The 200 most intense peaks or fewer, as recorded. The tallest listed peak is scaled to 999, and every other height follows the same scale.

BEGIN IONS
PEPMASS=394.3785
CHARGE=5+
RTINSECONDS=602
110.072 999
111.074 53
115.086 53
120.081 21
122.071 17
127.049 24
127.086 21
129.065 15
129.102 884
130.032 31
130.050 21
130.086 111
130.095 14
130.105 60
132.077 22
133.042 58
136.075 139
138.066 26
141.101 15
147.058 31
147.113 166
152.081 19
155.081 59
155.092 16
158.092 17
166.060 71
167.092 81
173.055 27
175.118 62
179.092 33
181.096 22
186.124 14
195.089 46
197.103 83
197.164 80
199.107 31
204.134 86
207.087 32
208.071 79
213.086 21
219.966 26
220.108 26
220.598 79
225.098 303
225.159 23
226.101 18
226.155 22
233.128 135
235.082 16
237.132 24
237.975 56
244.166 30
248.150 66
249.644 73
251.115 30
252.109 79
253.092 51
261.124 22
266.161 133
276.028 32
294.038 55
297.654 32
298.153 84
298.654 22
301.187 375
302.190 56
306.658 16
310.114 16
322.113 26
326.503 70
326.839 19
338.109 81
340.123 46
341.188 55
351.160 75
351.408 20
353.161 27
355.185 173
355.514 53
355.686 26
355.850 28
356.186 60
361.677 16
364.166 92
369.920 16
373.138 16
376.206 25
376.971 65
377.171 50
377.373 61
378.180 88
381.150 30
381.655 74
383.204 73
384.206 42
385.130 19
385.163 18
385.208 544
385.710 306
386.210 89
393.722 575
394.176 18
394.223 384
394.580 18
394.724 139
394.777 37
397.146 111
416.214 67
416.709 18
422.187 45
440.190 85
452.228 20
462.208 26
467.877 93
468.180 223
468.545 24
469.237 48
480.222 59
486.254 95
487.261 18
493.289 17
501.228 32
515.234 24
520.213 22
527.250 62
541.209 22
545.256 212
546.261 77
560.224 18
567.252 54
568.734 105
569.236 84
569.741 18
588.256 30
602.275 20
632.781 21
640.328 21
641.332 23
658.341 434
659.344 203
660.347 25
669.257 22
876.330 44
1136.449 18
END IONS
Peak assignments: y1 (147.113); y2 (204.134); y3 (364.166); y4 (501.228); y4++ (251.115); y5 (588.256); y6++ (381.655); y8++ (520.213); y9 (1136.449); y9++ (568.734); y10++ (632.781); y10+++ (422.187); y11+++ (467.877); y16^5 (376.971); b2 (225.098); b3 (340.123); b4 (397.146); b5 (468.180); b6 (567.252); b8++ (416.709); y1-H2O (129.102); y1-NH3 (130.086); y2-H2O (186.124); y6-NH3++ (373.138); y9-NH3++ (560.224); b2-H2O (207.087); b3-H2O (322.113); a2 (197.103); a5 (440.190); internal-HDG (310.114); internal-HDGA (381.150); internal-SHC(+57.02) (385.130); H immonium (110.072); C(cam) immonium (133.042); Y immonium (136.075); H immonium M+1 (111.074); b2 M+1 (226.101); y16^5 M+1 (377.171); y16^5 M+2 (377.373); y9++ M+1 (569.236); y9++ M+2 (569.741)
Best match: SHDGAVHKPYNC(+71.04)SHC(+57.02)GK
Chance of being right: 90%
Mods: propionamide on C12 and carbamidomethylation on C15; Formula: C81H122N28O26S2; Precursor error: +1.8 ppm; Intensity explained: 38%; Bonds covered: 15 of 16; From protein: Myc-associated zinc finger protein (MAZ, P56270); Position in protein: 328-344

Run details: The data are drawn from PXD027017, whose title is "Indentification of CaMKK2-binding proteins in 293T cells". This sample is of Homo sapiens origin. The peptides come from proteins digested with trypsin. Spectra were recorded on Q Exactive using HCD fragmentation.